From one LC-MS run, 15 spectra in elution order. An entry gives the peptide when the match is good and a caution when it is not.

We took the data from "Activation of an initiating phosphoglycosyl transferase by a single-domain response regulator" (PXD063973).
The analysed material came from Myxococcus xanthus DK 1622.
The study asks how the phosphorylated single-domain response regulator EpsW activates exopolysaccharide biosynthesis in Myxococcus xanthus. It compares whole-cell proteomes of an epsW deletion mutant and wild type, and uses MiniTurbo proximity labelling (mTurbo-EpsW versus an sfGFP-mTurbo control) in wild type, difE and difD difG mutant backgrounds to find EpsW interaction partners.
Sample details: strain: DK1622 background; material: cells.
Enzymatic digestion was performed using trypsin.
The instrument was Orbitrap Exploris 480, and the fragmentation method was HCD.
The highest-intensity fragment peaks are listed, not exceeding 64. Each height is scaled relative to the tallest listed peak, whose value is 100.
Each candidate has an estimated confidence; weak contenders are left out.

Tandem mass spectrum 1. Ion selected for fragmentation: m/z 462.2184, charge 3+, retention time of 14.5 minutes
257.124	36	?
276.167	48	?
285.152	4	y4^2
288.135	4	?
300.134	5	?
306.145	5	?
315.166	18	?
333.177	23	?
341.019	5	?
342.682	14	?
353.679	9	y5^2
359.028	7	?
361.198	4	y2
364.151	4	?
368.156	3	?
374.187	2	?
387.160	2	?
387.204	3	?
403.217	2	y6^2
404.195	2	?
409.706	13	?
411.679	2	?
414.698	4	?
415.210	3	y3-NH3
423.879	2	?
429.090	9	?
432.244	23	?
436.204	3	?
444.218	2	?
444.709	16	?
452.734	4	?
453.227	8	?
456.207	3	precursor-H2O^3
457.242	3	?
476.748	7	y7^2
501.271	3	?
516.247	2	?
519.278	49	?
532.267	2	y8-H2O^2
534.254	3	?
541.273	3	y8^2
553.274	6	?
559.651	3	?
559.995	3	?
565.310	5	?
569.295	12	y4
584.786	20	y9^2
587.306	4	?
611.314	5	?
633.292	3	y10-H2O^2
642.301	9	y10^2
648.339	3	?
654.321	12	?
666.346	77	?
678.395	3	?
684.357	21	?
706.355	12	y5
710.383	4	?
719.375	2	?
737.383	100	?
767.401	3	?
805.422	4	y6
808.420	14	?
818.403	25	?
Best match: TDSEFVHHAWR (confident, 99%)
Theoretical neutral mass: 1383.6320 Da; Bonds covered: 8 of 10; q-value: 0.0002; Termini: one end was not made by the enzyme

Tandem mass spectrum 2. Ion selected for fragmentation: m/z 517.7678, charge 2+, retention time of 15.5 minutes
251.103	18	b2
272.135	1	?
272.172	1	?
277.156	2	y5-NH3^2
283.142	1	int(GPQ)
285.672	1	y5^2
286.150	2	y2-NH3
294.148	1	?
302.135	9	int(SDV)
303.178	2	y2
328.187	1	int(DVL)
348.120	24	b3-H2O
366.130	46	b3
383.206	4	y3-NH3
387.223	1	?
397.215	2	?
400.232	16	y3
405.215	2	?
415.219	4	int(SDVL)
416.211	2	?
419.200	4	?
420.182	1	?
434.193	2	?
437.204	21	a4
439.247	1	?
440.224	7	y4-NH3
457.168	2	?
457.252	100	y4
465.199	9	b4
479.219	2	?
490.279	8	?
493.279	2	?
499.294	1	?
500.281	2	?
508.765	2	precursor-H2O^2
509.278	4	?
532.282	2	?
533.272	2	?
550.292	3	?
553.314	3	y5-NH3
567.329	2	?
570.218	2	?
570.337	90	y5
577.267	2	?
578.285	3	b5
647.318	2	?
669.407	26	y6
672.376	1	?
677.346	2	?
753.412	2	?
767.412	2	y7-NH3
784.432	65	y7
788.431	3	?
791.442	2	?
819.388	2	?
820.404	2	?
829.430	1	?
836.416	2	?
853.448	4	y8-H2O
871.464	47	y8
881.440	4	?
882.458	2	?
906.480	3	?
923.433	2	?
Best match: YSDVLGPQR (confident, 99%)
Theoretical neutral mass: 1033.5193 Da; Bonds covered: 7 of 8; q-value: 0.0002; Termini: one end was not made by the enzyme

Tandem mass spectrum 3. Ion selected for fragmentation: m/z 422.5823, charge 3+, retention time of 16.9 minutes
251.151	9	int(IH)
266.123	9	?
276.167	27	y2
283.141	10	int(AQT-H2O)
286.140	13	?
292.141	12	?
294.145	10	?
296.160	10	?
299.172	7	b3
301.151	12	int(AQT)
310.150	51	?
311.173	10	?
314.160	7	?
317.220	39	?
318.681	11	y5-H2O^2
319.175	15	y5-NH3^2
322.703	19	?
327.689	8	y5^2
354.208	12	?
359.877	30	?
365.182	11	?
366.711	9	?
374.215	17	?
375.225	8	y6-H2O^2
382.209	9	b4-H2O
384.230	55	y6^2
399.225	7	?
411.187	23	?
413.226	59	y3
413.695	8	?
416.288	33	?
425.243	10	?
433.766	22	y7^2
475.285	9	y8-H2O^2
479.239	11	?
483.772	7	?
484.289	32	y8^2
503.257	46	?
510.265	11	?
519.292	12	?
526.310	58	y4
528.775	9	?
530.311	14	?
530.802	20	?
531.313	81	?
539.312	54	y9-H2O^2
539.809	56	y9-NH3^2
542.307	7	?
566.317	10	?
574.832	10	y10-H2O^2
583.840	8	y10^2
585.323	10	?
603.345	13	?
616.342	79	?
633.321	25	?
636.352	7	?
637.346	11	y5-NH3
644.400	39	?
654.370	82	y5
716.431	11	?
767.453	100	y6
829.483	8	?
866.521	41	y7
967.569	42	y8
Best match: VAQTVLQIHTR (confident, 99%)
Theoretical neutral mass: 1264.7252 Da; Bonds covered: 8 of 10; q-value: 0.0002; Termini: one end was not made by the enzyme

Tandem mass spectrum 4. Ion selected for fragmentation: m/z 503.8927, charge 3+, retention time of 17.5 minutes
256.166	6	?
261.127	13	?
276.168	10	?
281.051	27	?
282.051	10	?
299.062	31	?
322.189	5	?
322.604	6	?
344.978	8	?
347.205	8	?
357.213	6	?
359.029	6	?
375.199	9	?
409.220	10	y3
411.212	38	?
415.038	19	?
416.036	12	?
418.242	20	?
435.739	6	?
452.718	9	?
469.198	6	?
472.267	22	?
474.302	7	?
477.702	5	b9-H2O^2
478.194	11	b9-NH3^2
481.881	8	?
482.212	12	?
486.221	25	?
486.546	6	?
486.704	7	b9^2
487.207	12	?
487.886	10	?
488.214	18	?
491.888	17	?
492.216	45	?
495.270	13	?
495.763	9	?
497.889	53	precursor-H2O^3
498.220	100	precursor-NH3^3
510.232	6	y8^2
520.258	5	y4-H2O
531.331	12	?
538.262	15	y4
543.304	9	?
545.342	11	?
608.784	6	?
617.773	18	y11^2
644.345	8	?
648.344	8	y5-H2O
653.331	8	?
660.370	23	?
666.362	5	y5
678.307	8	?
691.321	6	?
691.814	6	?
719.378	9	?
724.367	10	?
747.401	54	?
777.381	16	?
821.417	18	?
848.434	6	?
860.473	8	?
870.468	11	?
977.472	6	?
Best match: QFGASDSLKEYAR + a calcium ion in place of two protons (+37.947 Da) (site open) (possible, 40%)

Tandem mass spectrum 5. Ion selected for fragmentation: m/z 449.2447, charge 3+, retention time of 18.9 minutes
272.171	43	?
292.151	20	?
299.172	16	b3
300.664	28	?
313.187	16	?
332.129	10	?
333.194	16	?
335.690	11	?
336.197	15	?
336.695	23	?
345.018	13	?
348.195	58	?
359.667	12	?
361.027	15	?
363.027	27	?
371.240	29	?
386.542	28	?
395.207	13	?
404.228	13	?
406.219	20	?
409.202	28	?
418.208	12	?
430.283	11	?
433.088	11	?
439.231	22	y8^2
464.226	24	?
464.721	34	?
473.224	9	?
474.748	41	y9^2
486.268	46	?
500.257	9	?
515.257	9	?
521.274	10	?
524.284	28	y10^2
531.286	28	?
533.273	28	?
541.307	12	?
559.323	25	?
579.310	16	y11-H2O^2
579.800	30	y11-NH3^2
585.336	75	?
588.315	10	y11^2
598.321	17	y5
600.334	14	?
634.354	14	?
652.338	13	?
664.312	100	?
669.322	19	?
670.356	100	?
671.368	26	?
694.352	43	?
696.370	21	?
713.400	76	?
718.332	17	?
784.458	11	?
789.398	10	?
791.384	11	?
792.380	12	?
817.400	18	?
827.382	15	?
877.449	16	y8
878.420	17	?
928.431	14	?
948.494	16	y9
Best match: GLQVAAAHTEHVL (likely, 70%)

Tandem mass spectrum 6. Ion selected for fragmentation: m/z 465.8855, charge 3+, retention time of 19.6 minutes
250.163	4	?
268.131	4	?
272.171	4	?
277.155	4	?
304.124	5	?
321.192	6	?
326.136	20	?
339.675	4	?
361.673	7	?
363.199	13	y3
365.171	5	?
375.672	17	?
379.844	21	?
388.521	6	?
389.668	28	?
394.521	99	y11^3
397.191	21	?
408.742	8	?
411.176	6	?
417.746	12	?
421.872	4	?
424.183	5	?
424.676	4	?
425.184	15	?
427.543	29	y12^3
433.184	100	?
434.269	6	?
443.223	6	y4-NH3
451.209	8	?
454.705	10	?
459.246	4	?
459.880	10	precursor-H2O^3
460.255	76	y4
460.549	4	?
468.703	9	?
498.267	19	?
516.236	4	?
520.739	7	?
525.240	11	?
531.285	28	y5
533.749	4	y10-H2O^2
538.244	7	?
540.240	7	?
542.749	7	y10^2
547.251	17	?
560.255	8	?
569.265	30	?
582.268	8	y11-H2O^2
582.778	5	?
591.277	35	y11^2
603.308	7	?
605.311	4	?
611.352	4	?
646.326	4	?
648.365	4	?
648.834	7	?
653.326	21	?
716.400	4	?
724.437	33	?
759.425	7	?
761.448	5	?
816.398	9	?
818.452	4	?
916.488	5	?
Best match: DVPTVTVDAPSTR + a calcium ion in place of two protons (+37.947 Da) (site open) (possible, 40%)

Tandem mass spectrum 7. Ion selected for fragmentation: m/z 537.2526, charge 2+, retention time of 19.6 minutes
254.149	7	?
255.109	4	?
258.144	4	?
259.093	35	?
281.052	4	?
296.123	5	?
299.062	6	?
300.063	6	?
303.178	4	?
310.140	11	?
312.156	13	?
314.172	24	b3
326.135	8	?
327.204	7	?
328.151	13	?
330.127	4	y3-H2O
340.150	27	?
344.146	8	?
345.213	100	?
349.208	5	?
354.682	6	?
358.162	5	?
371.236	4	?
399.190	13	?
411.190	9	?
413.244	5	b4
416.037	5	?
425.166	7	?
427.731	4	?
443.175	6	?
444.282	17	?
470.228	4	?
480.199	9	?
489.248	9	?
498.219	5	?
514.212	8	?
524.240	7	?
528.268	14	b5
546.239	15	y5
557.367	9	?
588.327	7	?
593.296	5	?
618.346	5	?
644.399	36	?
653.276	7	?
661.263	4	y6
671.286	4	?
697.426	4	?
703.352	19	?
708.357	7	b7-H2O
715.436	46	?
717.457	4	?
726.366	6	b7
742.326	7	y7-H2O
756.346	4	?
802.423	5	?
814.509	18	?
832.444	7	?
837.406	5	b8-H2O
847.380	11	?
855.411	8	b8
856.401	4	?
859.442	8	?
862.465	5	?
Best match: AIEVDPTEAE (likely, 80%)

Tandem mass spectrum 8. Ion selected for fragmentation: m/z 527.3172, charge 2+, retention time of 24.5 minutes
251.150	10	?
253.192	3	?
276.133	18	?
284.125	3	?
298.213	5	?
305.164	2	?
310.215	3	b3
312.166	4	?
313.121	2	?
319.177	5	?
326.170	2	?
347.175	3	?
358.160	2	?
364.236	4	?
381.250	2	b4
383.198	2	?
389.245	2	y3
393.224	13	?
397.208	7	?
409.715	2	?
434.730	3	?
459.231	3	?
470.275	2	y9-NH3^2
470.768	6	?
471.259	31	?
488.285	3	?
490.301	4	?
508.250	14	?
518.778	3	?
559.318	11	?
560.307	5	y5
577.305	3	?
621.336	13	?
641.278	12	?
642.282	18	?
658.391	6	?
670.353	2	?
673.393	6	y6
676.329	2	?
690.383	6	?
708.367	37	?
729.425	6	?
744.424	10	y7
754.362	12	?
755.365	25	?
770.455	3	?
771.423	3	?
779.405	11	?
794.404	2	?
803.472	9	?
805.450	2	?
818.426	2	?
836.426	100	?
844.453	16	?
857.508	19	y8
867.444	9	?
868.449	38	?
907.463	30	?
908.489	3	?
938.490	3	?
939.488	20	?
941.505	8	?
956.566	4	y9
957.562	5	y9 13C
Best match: PVLAIGNIEK (likely, 80%)

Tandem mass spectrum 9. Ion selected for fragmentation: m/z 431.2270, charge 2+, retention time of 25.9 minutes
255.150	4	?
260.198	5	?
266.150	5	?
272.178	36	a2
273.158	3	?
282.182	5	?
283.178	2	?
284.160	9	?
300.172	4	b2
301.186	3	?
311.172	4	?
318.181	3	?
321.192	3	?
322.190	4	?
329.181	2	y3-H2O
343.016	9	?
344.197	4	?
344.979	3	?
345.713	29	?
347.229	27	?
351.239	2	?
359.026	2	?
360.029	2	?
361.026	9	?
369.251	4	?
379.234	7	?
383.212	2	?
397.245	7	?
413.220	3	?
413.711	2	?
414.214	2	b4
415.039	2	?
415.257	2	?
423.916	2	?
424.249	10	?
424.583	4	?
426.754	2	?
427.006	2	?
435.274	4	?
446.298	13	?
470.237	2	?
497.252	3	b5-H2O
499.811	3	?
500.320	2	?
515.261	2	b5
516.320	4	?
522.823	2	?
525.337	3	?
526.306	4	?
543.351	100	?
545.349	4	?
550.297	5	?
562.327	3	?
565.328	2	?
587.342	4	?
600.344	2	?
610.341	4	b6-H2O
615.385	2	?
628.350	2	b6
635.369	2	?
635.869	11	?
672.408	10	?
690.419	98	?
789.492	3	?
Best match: WLGGTLTN (unlikely, 30%)

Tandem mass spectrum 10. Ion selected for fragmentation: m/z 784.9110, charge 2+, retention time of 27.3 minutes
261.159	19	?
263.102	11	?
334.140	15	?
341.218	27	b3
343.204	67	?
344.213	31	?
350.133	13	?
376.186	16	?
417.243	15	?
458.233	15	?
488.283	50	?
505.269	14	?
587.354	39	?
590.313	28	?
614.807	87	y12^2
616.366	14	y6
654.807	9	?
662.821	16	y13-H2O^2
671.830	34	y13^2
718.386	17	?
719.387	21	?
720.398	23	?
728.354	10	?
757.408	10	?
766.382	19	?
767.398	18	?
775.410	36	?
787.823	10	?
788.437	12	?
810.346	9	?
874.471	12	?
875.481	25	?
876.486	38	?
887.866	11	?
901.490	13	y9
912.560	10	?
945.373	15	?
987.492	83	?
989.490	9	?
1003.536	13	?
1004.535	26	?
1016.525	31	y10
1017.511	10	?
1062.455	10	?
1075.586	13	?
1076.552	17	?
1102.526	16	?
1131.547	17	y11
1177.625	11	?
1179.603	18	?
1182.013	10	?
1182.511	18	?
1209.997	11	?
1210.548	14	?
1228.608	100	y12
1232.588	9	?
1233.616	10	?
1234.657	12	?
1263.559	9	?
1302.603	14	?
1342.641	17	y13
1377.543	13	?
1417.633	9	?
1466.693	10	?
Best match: ILNPDN(deam)DGLGEVLAK (probable, 90%)
Theoretical neutral mass: 1567.8094 Da; Bonds covered: 6 of 14; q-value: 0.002

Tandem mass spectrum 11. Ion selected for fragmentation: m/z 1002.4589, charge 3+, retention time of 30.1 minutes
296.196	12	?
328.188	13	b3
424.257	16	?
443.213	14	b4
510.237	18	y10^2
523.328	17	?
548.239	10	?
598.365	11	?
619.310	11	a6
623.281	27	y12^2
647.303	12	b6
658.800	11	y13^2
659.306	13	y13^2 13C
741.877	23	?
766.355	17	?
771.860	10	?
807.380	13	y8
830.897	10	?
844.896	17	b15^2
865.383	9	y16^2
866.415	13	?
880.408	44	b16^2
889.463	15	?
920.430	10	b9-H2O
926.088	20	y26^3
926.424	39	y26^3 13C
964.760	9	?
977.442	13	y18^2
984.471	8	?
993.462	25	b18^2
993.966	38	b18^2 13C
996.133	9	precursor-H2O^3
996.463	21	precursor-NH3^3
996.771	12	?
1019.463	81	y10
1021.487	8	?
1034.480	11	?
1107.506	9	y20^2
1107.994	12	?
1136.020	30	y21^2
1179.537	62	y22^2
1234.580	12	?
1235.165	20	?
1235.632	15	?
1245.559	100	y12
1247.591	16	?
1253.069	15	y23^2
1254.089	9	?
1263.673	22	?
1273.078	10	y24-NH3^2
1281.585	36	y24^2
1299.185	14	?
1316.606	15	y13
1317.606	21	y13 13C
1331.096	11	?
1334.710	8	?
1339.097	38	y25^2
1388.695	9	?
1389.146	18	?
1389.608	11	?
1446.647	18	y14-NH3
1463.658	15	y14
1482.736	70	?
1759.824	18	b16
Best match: LDVDGFSGFLSHHEFAPEPDTENSGATK with an M+1 precursor (probable, 90%)
Theoretical neutral mass: 3003.3523 Da; Bonds covered: 14 of 27; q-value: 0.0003

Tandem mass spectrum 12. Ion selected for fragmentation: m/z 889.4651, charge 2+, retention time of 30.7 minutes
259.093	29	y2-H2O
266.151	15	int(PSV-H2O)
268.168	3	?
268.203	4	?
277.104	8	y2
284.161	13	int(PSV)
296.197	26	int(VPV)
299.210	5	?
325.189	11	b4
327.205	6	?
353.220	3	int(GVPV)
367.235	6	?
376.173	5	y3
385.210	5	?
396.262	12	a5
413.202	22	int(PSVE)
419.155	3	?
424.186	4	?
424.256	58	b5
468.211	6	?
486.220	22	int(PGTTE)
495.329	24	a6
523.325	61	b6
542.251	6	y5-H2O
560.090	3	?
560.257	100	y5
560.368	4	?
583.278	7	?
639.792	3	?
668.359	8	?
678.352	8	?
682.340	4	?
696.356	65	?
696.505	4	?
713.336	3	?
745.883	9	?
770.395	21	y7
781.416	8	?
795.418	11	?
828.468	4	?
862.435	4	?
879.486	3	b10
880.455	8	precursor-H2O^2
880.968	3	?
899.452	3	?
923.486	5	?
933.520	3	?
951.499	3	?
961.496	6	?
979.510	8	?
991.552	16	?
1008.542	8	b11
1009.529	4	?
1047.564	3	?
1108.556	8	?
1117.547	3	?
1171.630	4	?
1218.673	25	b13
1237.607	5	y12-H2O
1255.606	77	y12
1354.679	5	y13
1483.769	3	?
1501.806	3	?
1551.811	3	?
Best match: AGVPVVPGTTEPIPSVEE (probable, 90%)
Theoretical neutral mass: 1776.9145 Da; Bonds covered: 8 of 17; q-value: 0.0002; Termini: one end was not made by the enzyme

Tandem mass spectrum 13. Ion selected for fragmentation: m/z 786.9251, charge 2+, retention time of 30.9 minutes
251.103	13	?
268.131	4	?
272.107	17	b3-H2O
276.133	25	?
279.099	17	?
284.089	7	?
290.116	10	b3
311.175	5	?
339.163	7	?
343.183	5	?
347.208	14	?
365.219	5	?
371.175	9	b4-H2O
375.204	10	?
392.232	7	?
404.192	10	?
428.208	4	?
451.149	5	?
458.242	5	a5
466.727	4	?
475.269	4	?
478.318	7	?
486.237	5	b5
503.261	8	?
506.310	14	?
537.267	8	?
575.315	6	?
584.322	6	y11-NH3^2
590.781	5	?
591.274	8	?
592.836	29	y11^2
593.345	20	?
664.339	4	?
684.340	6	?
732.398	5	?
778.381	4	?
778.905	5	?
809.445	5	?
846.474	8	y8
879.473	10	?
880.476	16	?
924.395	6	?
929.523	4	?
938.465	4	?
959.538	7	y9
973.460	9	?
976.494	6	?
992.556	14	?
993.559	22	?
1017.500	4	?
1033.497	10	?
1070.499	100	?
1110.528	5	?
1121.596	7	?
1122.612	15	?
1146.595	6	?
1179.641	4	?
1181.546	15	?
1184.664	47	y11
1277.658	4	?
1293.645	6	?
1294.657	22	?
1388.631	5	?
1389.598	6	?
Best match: MASVPQLGDITTAIR (probable, 85%)
Theoretical neutral mass: 1571.8341 Da; Bonds covered: 5 of 14; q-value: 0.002; Termini: one end was not made by the enzyme

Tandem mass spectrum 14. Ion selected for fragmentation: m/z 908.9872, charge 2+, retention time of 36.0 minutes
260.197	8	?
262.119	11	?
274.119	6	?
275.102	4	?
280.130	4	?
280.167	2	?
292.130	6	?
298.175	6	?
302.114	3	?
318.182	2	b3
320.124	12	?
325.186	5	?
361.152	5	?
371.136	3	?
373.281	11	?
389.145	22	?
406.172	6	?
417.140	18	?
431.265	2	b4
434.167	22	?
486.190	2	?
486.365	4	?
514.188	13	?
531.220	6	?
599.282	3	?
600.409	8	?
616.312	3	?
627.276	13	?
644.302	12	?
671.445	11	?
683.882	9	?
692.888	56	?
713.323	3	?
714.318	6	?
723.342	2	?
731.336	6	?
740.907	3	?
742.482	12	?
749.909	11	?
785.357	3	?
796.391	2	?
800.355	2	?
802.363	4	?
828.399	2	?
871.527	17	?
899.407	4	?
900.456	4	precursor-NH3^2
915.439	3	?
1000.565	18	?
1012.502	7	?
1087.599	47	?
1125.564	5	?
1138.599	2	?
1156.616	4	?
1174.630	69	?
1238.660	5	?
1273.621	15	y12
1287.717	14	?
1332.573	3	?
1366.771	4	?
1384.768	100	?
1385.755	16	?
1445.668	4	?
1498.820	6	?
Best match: FAVLLPVQSVGVMGDER (unlikely, 35%) or M(ox)ASPKTHRSGFAALIGR with an M+1 precursor (unlikely, 25%)

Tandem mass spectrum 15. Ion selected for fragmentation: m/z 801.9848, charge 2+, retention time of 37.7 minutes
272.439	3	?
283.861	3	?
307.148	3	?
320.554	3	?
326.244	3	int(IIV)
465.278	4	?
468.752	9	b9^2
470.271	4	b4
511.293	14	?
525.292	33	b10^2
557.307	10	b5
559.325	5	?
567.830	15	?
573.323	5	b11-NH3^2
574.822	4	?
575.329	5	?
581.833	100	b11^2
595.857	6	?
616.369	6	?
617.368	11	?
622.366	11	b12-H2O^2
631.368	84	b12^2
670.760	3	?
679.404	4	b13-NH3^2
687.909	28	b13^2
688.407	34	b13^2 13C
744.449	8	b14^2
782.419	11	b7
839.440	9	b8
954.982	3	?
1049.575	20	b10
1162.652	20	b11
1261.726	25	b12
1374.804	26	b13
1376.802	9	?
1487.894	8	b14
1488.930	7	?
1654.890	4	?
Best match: ARELSPQGPIIVLLP (confident, 99%)
Theoretical neutral mass: 1601.9505 Da; Bonds covered: 10 of 14; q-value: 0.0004; Termini: one end was not made by the enzyme